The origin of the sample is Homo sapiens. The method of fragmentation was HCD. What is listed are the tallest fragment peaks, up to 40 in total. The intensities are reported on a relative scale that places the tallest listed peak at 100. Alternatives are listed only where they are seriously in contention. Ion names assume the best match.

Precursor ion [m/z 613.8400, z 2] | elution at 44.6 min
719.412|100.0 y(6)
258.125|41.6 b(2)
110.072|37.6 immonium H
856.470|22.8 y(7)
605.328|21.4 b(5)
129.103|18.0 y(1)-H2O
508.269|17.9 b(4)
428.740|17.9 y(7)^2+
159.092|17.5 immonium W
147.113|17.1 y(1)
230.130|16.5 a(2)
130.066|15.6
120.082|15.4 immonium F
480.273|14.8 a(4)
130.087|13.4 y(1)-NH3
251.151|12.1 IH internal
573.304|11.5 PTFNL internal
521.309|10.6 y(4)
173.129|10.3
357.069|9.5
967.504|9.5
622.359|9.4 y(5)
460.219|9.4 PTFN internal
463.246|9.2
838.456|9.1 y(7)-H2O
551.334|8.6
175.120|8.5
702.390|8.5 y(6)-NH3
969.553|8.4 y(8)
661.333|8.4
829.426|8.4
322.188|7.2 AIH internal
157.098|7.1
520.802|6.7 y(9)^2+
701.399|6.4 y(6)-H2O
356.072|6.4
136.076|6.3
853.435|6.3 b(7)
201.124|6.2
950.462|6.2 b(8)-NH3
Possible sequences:
- WAIHPTFNLK (99%)
Mods: none
Elemental formula: C60H87N15O13
Theoretical neutral mass: 1225.6608 Da
Precursor mass error: +3.8 ppm
Matched intensity: 81%
Protein's organism: Homo sapiens
Precursor neutral mass: 1225.665 Da
Order not shown by the fragments: N8-L9